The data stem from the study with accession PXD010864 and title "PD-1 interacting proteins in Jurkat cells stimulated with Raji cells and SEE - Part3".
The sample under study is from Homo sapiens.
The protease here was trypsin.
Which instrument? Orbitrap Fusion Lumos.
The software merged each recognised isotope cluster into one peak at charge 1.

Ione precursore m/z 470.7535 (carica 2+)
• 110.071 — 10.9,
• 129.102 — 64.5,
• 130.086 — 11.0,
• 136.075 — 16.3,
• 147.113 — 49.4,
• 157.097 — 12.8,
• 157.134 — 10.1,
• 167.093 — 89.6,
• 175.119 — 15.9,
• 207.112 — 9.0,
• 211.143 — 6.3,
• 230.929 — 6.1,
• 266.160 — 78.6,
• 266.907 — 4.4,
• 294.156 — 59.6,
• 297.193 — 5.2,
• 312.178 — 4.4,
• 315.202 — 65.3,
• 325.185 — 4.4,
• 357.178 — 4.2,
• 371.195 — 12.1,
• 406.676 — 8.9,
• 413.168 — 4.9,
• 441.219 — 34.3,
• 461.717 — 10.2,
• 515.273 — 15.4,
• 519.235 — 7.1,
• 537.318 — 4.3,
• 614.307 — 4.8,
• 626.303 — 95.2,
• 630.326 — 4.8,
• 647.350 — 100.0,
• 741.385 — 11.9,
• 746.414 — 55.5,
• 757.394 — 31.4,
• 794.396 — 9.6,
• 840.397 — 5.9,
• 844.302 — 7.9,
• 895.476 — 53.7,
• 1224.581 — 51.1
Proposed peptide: H[Carbamidomethyl]VFGQPAK
ID confidence: 80%
Other candidates: [Carbamidomethyl]-HVFGQPAK, probability 10%
Protein match: Coronin-1A (CORO1A, P31146)
Position in protein: 13-20
Organism: Homo sapiens
What each peak is (top candidate):
147.113	y1
315.202	y3
647.350	y6
746.414	y7
294.156	b2
441.219	b3
626.303	b5
794.396	b7
129.102	y1-H2O
130.086	y1-NH3
297.193	y3-H2O
630.326	y6-NH3
167.093	a1
266.160	a2
110.071	imm. H